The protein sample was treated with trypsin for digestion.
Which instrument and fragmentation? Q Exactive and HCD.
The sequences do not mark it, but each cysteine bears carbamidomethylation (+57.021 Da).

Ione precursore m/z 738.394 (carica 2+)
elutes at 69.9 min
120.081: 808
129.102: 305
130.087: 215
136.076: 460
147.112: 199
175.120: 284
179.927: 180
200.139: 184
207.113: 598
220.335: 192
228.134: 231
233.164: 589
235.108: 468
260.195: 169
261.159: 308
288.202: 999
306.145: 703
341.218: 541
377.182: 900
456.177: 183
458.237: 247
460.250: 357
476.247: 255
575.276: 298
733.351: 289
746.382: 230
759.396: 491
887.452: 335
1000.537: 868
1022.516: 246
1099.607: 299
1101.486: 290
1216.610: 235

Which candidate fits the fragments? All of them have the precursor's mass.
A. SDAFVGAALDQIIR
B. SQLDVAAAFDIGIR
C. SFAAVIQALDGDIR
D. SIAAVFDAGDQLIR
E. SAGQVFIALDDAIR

It's C: SFAAVIQALDGDIR.

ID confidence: firm
Peak annotations:
mz,ion
120.081,F immonium
175.120,y(1)
207.113,a(2)
235.108,b(2)
288.202,y(2)
306.145,b(3)
341.218,int(VIQ)
377.182,b(4)
458.237,b(5)-H2O
460.250,y(4)
476.247,b(5)
575.276,y(5)
759.396,y(7)
887.452,y(8)
1000.537,y(9)
1099.607,y(10)